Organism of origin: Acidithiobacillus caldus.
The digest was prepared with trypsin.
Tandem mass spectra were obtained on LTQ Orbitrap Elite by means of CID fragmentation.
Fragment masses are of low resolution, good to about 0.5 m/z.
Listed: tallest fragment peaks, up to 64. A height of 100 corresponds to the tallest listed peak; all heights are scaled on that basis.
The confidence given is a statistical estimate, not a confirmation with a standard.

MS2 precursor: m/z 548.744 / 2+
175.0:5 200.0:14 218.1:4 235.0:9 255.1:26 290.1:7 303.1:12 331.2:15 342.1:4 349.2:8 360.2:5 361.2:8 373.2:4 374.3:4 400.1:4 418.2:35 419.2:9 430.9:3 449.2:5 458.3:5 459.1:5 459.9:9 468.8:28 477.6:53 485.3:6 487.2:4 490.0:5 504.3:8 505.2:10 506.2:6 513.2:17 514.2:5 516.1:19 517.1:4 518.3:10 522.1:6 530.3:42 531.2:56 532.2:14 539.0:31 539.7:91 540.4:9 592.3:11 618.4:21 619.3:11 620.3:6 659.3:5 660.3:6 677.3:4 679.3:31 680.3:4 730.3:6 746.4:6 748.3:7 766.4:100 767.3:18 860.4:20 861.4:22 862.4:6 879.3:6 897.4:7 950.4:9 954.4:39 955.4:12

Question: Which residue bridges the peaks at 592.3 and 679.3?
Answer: gap=87.0; residue=serine (S); residue mass=87.0

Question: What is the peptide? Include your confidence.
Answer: MTDMISGADR (confident)

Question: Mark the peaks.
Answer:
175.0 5 y1
200.0 14 unassigned
218.1 4 unassigned
235.0 9 unassigned
255.1 26 unassigned
290.1 7 y2
303.1 12 unassigned
331.2 15 b3-NH3
342.1 4 unassigned
349.2 8 unassigned
360.2 5 unassigned
361.2 8 y3
373.2 4 unassigned
374.3 4 unassigned
400.1 4 unassigned
418.2 35 y4
419.2 9 y4 iso1
430.9 3 unassigned
449.2 5 unassigned
458.3 5 unassigned
459.1 5 unassigned
459.9 9 unassigned
468.8 28 unassigned
477.6 53 unassigned
485.3 6 unassigned
487.2 4 y5-H2O
490.0 5 unassigned
504.3 8 unassigned
505.2 10 y5
506.2 6 unassigned
513.2 17 unassigned
514.2 5 unassigned
516.1 19 unassigned
517.1 4 unassigned
518.3 10 unassigned
522.1 6 unassigned
530.3 42 unassigned
531.2 56 unassigned
532.2 14 unassigned
539.0 31 unassigned
539.7 91 parent-H2O++
540.4 9 unassigned
592.3 11 b5
618.4 21 y6
619.3 11 y6 iso1
620.3 6 unassigned
659.3 5 unassigned
660.3 6 unassigned
677.3 4 unassigned
679.3 31 b6
680.3 4 b6 iso1
730.3 6 unassigned
746.4 6 unassigned
748.3 7 unassigned
766.4 100 unassigned
767.3 18 unassigned
860.4 20 unassigned
861.4 22 unassigned
862.4 6 unassigned
879.3 6 unassigned
897.4 7 unassigned
950.4 9 unassigned
954.4 39 unassigned
955.4 12 unassigned

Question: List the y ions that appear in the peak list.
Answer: y1, y2, y3, y4, y5 and y6.

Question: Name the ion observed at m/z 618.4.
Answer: m/z: 618.4 | Ion: y6 | Description: the last 6 residues (ISGADR), charge 1+